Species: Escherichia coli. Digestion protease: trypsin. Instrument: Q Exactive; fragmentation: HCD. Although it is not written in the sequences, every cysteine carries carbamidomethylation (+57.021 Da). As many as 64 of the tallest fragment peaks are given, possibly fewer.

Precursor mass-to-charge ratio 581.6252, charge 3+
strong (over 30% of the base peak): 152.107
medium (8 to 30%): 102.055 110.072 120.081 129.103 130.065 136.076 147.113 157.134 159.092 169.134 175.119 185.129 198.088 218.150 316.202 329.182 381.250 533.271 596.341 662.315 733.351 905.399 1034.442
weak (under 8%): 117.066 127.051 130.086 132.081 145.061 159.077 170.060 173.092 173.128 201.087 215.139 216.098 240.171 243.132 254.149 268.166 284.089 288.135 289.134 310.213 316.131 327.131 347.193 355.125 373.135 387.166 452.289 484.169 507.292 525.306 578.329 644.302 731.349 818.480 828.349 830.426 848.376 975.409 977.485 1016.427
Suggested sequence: GSALK(cr)ALEGDAEWEAK, firm
Formula: C77H119N19O27
Explained intensity: 47%
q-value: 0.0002
From protein: Elongation factor Tu (tufA, P0A6N3)
Protein positions: 173-188
Neutral mass: 1741.854 Da
Annotated peaks:
147.113: y1
218.150: y2
347.193: y3
533.271: y4
662.315: y5
733.351: y6
848.376: y7
905.399: y8
1034.442: y9
145.061: b2
216.098: b3
329.182: b4
525.306: b5
596.341: b6
129.103: y1-H2O
130.086: y1-NH3
644.302: y5-H2O
1016.427: y9-H2O
127.051: b2-H2O
198.088: b3-H2O
507.292: b5-H2O
254.149: b5-H2O 2+
578.329: b6-H2O
117.066: a2
373.135: int. EGDA
381.250: int. ALK(cr)
387.166: int. AEW
452.289: int. ALK(cr)A
102.055: imm(E)
159.092: imm(W)